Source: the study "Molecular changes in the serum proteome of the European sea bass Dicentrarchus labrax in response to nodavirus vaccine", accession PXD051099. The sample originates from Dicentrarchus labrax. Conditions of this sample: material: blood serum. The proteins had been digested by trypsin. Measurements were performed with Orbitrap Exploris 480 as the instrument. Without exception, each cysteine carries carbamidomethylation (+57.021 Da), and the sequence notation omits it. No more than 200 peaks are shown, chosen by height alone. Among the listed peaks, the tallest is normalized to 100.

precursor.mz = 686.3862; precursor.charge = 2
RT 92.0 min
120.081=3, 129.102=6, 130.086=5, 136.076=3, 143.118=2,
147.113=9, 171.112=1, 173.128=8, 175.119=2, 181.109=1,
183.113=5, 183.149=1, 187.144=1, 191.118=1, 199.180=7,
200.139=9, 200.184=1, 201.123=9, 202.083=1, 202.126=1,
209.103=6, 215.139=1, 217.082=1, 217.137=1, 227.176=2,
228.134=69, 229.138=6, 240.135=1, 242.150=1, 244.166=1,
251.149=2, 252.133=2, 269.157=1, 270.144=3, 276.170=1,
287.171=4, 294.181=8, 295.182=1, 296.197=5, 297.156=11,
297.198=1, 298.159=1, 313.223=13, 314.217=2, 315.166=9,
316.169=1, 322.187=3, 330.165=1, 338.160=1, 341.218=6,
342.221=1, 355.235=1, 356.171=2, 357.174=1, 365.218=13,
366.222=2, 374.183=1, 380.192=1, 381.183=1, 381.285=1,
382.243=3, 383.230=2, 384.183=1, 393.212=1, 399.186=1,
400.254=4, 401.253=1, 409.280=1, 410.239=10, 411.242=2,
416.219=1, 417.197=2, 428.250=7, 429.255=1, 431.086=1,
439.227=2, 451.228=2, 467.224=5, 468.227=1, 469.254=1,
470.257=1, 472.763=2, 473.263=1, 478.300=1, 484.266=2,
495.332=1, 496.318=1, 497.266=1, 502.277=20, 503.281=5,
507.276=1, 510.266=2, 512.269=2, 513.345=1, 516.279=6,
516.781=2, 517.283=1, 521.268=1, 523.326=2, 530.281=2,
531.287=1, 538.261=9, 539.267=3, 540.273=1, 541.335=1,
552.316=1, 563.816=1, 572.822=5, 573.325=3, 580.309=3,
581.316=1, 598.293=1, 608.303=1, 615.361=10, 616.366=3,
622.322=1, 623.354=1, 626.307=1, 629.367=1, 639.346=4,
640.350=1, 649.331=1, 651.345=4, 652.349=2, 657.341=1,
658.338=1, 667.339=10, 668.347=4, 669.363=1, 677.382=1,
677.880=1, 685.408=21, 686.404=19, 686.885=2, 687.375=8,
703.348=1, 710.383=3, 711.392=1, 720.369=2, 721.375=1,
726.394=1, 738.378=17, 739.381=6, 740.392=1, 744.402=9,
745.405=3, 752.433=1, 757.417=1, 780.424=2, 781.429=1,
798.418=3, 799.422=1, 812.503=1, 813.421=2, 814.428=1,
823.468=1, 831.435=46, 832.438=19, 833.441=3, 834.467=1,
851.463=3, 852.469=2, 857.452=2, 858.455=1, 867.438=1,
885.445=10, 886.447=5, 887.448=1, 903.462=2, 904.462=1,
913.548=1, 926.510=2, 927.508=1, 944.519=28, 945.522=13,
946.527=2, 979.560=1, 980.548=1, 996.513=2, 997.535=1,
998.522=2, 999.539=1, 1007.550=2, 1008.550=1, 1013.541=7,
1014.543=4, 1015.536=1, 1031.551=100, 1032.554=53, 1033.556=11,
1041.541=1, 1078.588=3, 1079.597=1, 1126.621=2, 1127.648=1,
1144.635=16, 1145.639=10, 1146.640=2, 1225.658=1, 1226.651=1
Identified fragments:
y1 +K 147.113
y2 +F 294.181
y3 +A 365.218
y4 +H 502.277
y5 +L 615.361
y6 +E 744.402
y7 +S 831.435
y7++ 416.219
y8 +L 944.519
y8++ 472.763
y9 +S 1031.551
y9++ 516.279
y10 +I 1144.635
y10++ 572.822
y11++ +L 629.367
b3 +GGL 228.134
b4 +I 341.218
b5 +S 428.250
b6 +L 541.335
b10 1007.550
b11 +A 1078.588
b12 +F 1225.658
y1-H2O 129.102
y1-NH3 130.086
y2-H2O 276.170
y4-H2O 484.266
y6-H2O 726.394
y7-H2O 813.421
y8-H2O 926.510
y9-H2O 1013.541
y9-H2O++ 507.276
y10-H2O 1126.621
y10-H2O++ 563.816
b5-H2O 410.239
b6-H2O 523.326
a3 200.139
a4 313.223
a5 400.254
a10 979.560
precursor-H2O++ 677.382
internal GL-CO 143.118
internal GL 171.112
internal IS-CO 173.128
internal HA-CO 181.109
internal IS-H2O 183.113
internal LI-CO 199.180
internal IS 201.123
internal HA 209.103
internal SE 217.082
internal LI 227.176
internal LH 251.149
internal LHA 322.187
internal LSE 330.165
internal HAF 356.171
internal ELH 380.192
internal SLSE 417.197
internal ELHA 451.228
internal SELH 467.224
internal LHAF 469.254
Imm-F 120.081
internal LI-CO isotope 200.184
internal IS isotope 202.126
b3 isotope 229.138
y2 isotope 295.182
b4 isotope 342.221
internal HAF isotope 357.174
y3 isotope 366.222
b5-H2O isotope 411.242
b5 isotope 429.255
internal SELH isotope 468.227
y8++ isotope 473.263
y4 isotope 503.281
y9++ isotope 516.781
y9++ 2nd isotope 517.283
y10++ isotope 573.325
y5 isotope 616.366
precursor-H2O++ isotope 677.880
y6 isotope 745.405
y7-H2O isotope 814.428
y7 isotope 832.438
y7 2nd isotope 833.441
y8-H2O isotope 927.508
y8 isotope 945.522
y8 2nd isotope 946.527
b10 isotope 1008.550
y9-H2O isotope 1014.543
y9 isotope 1032.554
y9 2nd isotope 1033.556
b11 isotope 1079.597
y10 isotope 1145.639
y10 2nd isotope 1146.640
b12 isotope 1226.651
Call: GGLISLSELHAFK
Estimated confidence: secure, 99%
Mods: none; Chemical formula: C63H102N16O18; Mass error: +1.5 ppm; Protein match: Globin domain-containing protein (LOC127357144, A0A8P4KR17); Location: 94-106; Precursor neutral mass: 1370.758 Da; Cleavage: one end was not made by the enzyme; Order not fixed by the main ion series: none